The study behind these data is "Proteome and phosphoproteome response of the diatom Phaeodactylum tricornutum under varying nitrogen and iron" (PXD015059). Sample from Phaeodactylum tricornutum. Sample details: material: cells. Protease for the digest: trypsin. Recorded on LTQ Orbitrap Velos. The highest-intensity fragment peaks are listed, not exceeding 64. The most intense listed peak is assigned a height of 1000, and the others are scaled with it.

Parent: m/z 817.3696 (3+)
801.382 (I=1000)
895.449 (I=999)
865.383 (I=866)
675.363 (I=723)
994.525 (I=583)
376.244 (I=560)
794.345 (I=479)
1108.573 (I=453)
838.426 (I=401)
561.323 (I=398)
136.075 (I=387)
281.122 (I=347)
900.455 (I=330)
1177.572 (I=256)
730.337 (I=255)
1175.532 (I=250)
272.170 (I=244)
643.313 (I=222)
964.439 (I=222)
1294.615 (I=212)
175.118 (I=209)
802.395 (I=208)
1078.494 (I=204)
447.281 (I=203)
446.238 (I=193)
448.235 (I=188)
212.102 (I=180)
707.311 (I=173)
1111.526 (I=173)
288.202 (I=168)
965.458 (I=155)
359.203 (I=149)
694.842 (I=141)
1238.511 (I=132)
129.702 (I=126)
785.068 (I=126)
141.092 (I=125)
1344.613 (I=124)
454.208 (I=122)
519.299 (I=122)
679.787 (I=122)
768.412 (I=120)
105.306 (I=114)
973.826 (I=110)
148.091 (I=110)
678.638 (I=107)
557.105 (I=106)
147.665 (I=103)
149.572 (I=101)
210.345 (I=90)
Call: [iTRAQ8plex]-AANNYGVNS[Phospho]PNVASNM[Oxidation]SSPR (near certain, 99%)
Elemental formula: C90[13C]7H157N31[15N]O38PS
Error: -5.3 ppm
Share of listed intensity explained: 69%
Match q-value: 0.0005
Organism: Phaeodactylum tricornutum
Neutral mass: 2449.087 Da
Residues the ladder does not order: N15-M16
Fragment annotation:
  136.075 Y immonium
  175.118 y1
  212.102 internal PN
  272.170 y2
  359.203 y3
  376.244 b1
  446.238 y4
  447.281 b2
  561.323 b3
  643.313 y6-CH4SO
  675.363 b4
  707.311 y6
  794.345 y7
  801.382 y8-CH4SO
  838.426 b5
  865.383 y8
  895.449 b6
  964.439 y9
  994.525 b7
  1078.494 y10
  1108.573 b8
  1175.532 y11
  1177.572 b9-H3PO4